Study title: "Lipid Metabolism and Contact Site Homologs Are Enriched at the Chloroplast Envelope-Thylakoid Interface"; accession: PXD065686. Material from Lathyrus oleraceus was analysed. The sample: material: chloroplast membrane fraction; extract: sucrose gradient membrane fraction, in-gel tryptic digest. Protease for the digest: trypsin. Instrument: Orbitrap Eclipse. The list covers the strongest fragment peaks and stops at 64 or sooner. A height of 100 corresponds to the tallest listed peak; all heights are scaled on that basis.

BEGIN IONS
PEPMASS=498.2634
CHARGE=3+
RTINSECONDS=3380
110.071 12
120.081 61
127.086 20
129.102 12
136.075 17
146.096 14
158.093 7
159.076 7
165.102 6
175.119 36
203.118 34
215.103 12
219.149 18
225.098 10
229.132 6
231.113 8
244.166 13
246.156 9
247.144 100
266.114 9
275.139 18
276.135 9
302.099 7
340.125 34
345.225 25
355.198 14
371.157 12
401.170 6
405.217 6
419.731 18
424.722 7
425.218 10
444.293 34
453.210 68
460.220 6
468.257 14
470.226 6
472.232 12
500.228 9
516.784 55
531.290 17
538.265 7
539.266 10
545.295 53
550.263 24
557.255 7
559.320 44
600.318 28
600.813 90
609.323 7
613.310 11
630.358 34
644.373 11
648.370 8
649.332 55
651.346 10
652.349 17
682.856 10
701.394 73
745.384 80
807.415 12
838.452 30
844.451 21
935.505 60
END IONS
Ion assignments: 175.119 = y1 +R, 246.156 = y2 +A, 345.225 = y3 +V, 444.293 = y4 +V, 559.320 = y5 +D, 630.358 = y6 +A, 745.384 = y7 +D, 844.451 = y8 +V, 225.098 = b2 +SH, 340.125 = b3 +D, 453.210 = b4 +I, 550.263 = b5 +P, 649.332 = b6 +V, 158.093 = y1-NH3, 229.132 = y2-NH3, 425.218 = a4, 302.099 = DAD internal, 401.170 = VDAD internal, 110.071 = Imm-H
Hits: {"SHDIPVVDADVVAR": "99%"}
PTMs: none; Chemical formula: C64H105N19O22; Theoretical neutral mass: 1491.7682 Da; Share of listed intensity explained: 35%; Cleavages seen: 12 of 13; From protein: HMA domain-containing protein (KIW84_031001, A0A9D5AWY6); Location: 23-36; Stretches of unproven order: S1-H2